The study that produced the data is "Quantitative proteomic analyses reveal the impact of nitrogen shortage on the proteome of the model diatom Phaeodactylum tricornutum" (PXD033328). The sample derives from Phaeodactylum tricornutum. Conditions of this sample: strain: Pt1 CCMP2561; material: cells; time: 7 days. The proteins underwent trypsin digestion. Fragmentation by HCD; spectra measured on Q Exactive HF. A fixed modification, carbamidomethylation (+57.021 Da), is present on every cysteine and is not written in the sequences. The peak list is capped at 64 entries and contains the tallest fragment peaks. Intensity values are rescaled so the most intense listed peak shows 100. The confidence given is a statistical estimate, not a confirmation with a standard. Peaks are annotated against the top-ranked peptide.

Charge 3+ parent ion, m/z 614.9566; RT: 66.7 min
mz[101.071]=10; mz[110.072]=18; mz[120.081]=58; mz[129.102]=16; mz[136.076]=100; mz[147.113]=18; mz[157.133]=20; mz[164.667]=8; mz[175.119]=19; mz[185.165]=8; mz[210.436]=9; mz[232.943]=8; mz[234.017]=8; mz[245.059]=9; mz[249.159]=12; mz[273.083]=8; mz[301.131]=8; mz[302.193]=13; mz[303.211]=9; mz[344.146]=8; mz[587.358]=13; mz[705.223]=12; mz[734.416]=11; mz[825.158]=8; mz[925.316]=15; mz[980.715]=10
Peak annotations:
imm Q	101.071
imm H	110.072
imm F	120.081
y1-H2O	129.102
imm Y	136.076
y1	147.113
b2	301.131
y5	587.358
b5	705.223
y6	734.416
b7	925.316
Putative peptide: HYDECYGLAFAQQLK (0.90)
Molecular formula: C83H119N21O25S; Calculated monoisotopic mass: 1841.8407 Da; Precursor error: +4.0 ppm; Matched intensity: 64%; Cleavages seen: 6 of 14; Protein: Glutamate/phenylalanine/leucine/valine/L-tryptophan dehydrogenase C-terminal domain-containing protein (PHATRDRAFT_45239, B7FWY4); Organism: Phaeodactylum tricornutum